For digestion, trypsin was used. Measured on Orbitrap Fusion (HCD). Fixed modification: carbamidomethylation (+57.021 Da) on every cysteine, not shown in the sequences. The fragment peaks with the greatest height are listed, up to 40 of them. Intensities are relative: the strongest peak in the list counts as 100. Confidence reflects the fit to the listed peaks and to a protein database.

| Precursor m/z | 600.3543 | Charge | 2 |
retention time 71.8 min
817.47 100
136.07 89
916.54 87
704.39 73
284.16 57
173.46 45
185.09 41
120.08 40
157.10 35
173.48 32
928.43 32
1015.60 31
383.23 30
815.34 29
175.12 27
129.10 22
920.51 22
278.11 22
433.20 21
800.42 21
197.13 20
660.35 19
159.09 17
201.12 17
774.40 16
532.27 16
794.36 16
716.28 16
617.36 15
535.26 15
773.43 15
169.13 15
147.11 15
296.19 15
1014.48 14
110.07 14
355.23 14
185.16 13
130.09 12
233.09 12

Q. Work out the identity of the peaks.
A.
175.12: y1
617.36: y5
704.39: y6
817.47: y7
916.54: y8
1015.60: y9
185.09: b2
284.16: b3
383.23: b4
157.10: a2
355.23: a4
169.13: int. PV-CO
197.13: int. PV
201.12: int. LS
296.19: int. PVV

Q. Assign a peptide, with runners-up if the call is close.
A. SPVVLSVLTER 0.99

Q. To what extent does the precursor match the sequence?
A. theoretical_mz=600.3533; error=+1.6 ppm.

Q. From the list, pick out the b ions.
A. b2, b3 and b4.

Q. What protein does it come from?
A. 5-oxoprolinase (ROHU_016024, A0A498NLG1), residues 1144 to 1154; number of other genes with the same peptide: 1.

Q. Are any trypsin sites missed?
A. None.